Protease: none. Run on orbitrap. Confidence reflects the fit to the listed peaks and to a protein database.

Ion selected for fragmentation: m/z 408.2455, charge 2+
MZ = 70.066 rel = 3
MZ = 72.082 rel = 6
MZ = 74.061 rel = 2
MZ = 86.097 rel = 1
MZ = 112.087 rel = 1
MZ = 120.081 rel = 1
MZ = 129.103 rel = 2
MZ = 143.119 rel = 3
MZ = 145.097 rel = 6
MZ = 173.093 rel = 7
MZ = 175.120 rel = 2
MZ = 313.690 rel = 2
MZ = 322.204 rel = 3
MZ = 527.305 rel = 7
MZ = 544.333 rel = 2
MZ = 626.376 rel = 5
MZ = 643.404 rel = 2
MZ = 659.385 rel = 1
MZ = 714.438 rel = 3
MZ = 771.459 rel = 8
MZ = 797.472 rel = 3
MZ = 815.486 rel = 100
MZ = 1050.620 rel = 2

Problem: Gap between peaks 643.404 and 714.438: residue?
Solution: The residue matching the gap of 71.034 is alanine (A), residue mass 71.037.

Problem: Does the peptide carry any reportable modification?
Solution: None.

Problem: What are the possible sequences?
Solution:
#1 TAVGVRGR (prob. 0.99)

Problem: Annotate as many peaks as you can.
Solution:
175.120,y1 +R
544.333,y5
643.404,y6 +V
322.204,y6(2+)
714.438,y7 +A
173.093,b2 +TA
527.305,y5-17
626.376,y6-17
313.690,y6-17(2+)
74.061,a1
145.097,a2
815.486,p
72.082,imm. V
112.087,imm. R-17